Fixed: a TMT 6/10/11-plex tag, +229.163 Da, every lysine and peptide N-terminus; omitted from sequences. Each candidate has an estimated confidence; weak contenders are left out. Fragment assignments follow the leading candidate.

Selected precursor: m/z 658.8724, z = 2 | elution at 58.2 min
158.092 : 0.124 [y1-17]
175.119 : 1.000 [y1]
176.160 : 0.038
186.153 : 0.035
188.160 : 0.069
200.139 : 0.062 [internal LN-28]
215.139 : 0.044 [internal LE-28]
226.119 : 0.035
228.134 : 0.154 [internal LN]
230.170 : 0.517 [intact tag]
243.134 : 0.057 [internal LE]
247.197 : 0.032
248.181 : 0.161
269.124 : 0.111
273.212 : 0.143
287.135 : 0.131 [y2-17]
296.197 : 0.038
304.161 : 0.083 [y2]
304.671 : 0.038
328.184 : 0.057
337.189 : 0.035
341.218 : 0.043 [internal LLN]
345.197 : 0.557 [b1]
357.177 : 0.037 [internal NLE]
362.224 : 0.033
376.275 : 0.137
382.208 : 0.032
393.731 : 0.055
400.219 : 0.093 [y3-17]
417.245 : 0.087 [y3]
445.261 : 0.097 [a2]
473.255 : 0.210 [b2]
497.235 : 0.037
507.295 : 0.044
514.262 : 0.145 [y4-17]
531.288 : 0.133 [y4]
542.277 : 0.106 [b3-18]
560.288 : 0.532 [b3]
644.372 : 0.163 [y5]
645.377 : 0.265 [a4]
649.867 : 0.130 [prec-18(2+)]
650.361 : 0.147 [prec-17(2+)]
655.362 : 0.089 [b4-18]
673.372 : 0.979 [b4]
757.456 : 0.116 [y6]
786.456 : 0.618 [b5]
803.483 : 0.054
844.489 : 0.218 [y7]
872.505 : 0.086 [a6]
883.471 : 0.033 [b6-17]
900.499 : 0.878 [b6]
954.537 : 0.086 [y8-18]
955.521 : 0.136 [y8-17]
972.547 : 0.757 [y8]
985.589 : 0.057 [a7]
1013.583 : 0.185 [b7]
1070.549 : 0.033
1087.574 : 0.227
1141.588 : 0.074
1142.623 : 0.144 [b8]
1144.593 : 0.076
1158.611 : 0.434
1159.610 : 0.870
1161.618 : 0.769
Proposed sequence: DQSLLNLER
Match confidence: 99%
Could also be: none found
Molecular formula: C53[13C]4H98N15[15N]O19
Calculated mass: 1315.7299 Da
Error: +0.3 ppm
Bond coverage: 8 of 8
Protein match: Microsomal triacylglycerol transfer protein (Mtp, Q9VIH3)
Position in protein: 125-133
Organism: Drosophila melanogaster
Observed mass: 1315.730 Da
Residues the ladder does not order: none

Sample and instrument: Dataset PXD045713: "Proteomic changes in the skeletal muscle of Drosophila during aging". Derived from Drosophila melanogaster. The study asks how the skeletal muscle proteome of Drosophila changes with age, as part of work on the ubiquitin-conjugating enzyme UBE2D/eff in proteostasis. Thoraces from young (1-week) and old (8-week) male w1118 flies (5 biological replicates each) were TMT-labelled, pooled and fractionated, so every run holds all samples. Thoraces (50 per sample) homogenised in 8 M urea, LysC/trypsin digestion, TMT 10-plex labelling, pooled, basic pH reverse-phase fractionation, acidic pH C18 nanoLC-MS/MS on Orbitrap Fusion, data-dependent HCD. Recorded for this sample: run type: fraction series; strain: w1118; material: thorax (skeletal muscle), male; mixed conditions: age 1 week and 8 weeks; fraction: 12. The proteins were cleaved with trypsin. Instrument: Orbitrap Fusion; fragmentation: HCD.